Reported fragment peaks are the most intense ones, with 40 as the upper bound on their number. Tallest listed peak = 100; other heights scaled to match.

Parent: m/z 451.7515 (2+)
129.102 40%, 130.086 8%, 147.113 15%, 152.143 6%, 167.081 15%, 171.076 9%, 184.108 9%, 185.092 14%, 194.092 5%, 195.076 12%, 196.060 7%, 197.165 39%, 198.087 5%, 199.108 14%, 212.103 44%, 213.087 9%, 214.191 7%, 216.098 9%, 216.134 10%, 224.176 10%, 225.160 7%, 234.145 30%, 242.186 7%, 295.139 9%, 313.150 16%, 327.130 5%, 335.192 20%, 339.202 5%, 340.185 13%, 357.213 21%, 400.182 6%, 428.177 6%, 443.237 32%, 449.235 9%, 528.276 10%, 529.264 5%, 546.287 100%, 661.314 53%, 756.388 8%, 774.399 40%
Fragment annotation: 129.102 -> y1-18, 130.086 -> y1-17, 147.113 -> y1, 184.108 -> int. PN-28, 185.092 -> int. DP-28, 198.087 -> int. NT-18, 212.103 -> int. PN, 213.087 -> int. DP, 214.191 -> a2, 216.098 -> int. NT, 216.134 -> y2-18, 224.176 -> b2-18, 225.160 -> b2-17, 234.145 -> y2, 242.186 -> b2, 295.139 -> int. PNT-18, 313.150 -> int. PNT, 327.130 -> int. DPN, 335.192 -> y3, 339.202 -> b3-18, 340.185 -> b3-17, 357.213 -> b3, 400.182 -> int. PNTS, 428.177 -> int. DPNT, 443.237 -> precursor-17(2+), 449.235 -> y4, 528.276 -> y5-18, 529.264 -> y5-17, 546.287 -> y5, 661.314 -> y6, 756.388 -> b7, 774.399 -> y7
Proposed peptide: KIDPNTSK
Confidence: high, 99%
Competing matches: n/a
Error: +1.7 ppm; Organism: Mytilus galloprovincialis; Stretches of unproven order: none

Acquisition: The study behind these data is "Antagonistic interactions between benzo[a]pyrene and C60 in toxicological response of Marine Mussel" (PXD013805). Source organism: Mytilus galloprovincialis. Marine mussels were exposed for 3 days to benzo[a]pyrene, fullerene (nC60) or mixtures of benzo[a]pyrene with 1 mg/L nC60, against a DMSO vehicle control, to study the interaction of the two contaminants. Label-free shotgun proteomics of digestive gland tissue (3 pooled mussels per replicate) was used alongside DNA damage biomarkers and chemical uptake measurements. Sample details: material: digestive gland. Protease used: trypsin. Note that the instrument was LTQ Orbitrap Velos.